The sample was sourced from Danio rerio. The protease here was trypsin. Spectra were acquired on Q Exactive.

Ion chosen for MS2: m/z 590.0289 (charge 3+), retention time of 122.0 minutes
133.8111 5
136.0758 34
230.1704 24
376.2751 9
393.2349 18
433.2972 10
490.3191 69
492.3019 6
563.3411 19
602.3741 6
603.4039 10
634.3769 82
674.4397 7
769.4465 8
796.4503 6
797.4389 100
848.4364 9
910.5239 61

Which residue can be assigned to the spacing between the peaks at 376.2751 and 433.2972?
Taking the difference yields 57.0221, in agreement with glycine (G), residue mass 57.0215.

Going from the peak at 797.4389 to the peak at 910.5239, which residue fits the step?
The observed gap, 113.0850, agrees with the residue mass of leucine or isoleucine (L/I), 113.0841.

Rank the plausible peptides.
(tmt)-YVAAYLLAALGGK(tmt) (0.99)

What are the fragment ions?
immonium Y (136.0758), intact tag (230.1704), y1 (376.2751), b1 (393.2349), y2 (433.2972), y3 (490.3191), b2 (492.3019), b3 (563.3411), y4 (603.4039), b4 (634.3769), y5 (674.4397), a5 (769.4465), b5 (797.4389), b6 (910.5239)

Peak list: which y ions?
y1, y2, y3, y4 and y5.